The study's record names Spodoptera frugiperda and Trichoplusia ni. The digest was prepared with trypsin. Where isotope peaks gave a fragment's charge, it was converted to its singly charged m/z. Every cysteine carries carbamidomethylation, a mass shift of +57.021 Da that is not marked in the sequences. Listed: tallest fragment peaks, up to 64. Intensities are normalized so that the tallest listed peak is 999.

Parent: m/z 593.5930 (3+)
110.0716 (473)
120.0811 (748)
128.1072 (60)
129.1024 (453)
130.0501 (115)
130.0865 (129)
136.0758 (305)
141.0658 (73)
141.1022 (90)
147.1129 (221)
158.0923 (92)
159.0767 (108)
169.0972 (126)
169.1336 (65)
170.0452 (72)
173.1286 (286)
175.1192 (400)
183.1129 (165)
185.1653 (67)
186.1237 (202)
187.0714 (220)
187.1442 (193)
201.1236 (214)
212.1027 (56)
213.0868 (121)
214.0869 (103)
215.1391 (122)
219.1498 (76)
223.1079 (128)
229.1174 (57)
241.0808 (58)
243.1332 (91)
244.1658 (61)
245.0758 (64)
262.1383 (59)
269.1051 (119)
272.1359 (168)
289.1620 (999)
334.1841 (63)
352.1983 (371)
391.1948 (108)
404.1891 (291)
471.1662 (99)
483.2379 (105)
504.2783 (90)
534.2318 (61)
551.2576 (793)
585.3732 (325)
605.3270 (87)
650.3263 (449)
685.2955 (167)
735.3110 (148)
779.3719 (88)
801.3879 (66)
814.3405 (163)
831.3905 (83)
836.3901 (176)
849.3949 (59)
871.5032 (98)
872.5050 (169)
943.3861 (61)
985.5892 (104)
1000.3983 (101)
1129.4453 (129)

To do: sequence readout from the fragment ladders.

The precursor sits at m/z 593.5930 with charge 3+, so the neutral mass is 1777.757 Da.

We read the y series from the C-terminus, starting from water plus a proton (19.018):
y1 175.1192: +156.1014 = R
y2 289.1620: +114.0428 = N
y3 404.1891: +115.0271 = D
y4 551.2576: +147.0685 = F
y5 650.3263: +99.0687 = V
y6 779.3719: +129.0456 = E
y7 836.3901: +57.0182 = G
Last y -> MH+ (whole peptide): 942.37 = a gap that this step does not resolve

Reading the b ions from the N-terminus, with a proton (1.007) as the start:
b2 215.1391: +214.1318 = a gap consistent with L/I + T
b3 352.1983: +137.0592 = H
b4 483.2379: +131.0396 = M
b6 685.2955: +202.0576 = a gap consistent with A + M, or D + S
b7 814.3405: +129.0450 = E
b8 943.3861: +129.0456 = E
b9 1000.3983: +57.0122 = G
b10 1129.4453: +129.0470 = E

Sequence with mass gaps: {214.1318}HM{202.0576}EEGEVFDNR.

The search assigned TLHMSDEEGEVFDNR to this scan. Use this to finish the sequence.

TL accounts for the 214.1318 gap (calc. 214.132).
SD accounts for the 202.0576 gap (calc. 202.059).
Whole peptide: calculated 1777.758 Da, measured 1777.757.

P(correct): 99%
Fragment annotation: 110.0716 = imm(H) | 120.0811 = imm(F) | 158.0923 = y1-NH3 | 159.0767 = internal-EG-CO | 175.1192 = y1 | 187.0714 = internal-EG | 187.1442 = a2 | 201.1236 = internal-EV-CO | 215.1391 = b2 | 229.1174 = internal-EV | 245.0758 = internal-DE | 269.1051 = internal-HM | 272.1359 = y2-NH3 | 289.1620 = y2 | 334.1841 = b3-H2O | 352.1983 = b3 | 404.1891 = y3 | 471.1662 = internal-HMSD | 483.2379 = b4 | 534.2318 = y4-NH3 | 551.2576 = y4 | 650.3263 = y5 | 685.2955 = b6 | 779.3719 = y6 | 814.3405 = b7 | 836.3901 = y7 | 943.3861 = b8 | 1000.3983 = b9 | 1129.4453 = b10